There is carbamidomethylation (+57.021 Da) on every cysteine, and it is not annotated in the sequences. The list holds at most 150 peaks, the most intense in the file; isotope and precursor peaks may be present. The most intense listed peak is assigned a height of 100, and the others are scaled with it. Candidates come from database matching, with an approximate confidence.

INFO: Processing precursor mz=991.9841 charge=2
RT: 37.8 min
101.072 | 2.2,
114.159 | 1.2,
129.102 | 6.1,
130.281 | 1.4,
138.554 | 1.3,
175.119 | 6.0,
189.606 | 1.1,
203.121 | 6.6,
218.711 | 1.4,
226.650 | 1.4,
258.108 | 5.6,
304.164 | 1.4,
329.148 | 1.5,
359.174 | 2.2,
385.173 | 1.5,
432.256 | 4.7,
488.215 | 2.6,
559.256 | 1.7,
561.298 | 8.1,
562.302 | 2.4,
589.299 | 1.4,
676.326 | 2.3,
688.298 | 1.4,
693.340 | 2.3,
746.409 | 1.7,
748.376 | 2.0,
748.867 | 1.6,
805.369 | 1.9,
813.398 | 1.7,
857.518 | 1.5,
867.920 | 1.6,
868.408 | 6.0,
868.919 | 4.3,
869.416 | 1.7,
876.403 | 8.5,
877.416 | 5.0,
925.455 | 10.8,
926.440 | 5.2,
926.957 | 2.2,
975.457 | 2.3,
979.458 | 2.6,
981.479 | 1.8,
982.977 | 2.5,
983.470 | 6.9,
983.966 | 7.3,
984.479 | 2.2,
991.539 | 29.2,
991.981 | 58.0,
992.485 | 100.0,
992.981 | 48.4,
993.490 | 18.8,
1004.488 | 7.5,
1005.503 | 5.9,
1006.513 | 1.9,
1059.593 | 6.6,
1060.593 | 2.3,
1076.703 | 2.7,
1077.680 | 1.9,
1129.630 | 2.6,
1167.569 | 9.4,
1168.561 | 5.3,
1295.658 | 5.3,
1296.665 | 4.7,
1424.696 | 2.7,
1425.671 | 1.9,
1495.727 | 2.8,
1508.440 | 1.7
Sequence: MVQEAEKYKAEDEKQ(+0.98)R
Est. probability: 99%
Theoretical neutral mass: 1981.9415 Da
Precursor error: +6.1 ppm
Explained intensity: 75%
Bond coverage: 14 of 15
Protein: Heat shock cognate 71 kDa protein (HSPA8, P11142)
Location: 518-533
Protein's organism: Homo sapiens
Neutral mass: 1981.954 Da
Fragment ions: 175.119 -> y1+ +R; 304.164 -> y2+ +Q(+0.98); 432.256 -> y3+ +K; 561.298 -> y4+ +E; 676.326 -> y5+ +D; 805.369 -> y6+ +E; 876.403 -> y7+ +A; 1004.488 -> y8+ +K; 1167.569 -> y9+ +Y; 1295.658 -> y10+ +K; 1424.696 -> y11+ +E; 1495.727 -> y12+ +A; 748.376 -> y12++; 926.440 -> y15++ +VQE; 359.174 -> b3+ +MVQ; 488.215 -> b4+ +E; 559.256 -> b5+ +A; 688.298 -> b6+ +E; 979.458 -> b8+ +KY; 867.920 -> y14-H2O++; 868.408 -> y14-NH3++; 203.121 -> a2+; 982.977 -> precursor-H2O++; 983.470 -> precursor-NH3++; 991.981 -> precursor++; 258.108 -> int. QE; 329.148 -> int. QEA; 101.072 -> imm(Q); 562.302 -> y4+ isotope; 983.966 -> precursor-NH3++ isotope; 992.485 -> precursor++ isotope; 992.981 -> precursor++ 2nd isotope; 993.490 -> precursor++ 3rd isotope; 1296.665 -> y10+ isotope

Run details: The sample was prepared from Homo sapiens. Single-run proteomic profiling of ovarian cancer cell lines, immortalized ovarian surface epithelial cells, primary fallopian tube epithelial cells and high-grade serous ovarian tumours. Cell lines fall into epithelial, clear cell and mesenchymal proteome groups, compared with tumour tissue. Conditions of this sample: material: cell line; strain: IOSE397. The peptides result from digestion with trypsin. The fragments were produced by HCD.